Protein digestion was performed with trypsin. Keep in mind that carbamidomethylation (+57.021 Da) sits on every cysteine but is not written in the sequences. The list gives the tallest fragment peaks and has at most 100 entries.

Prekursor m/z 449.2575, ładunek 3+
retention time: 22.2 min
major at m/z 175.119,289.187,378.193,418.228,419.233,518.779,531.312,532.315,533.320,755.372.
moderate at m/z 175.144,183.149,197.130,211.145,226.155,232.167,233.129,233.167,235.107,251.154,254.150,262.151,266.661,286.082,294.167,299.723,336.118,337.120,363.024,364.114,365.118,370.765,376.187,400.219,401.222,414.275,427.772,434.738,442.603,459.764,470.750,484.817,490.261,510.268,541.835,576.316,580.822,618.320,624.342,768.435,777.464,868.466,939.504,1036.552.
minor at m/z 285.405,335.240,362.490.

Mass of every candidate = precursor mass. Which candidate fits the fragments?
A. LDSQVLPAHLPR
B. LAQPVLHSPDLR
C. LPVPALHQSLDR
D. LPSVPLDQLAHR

LPVPALHQSLDR, listed as C.

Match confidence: 0.99
Fragment ions:
175.119 y1
183.149 a2
211.145 b2
378.193 y6++
434.738 y7++
490.261 y4
510.268 y9-NH3++
518.779 y9++
618.320 y5
755.372 y6
868.466 y7
939.504 y8
1036.552 y9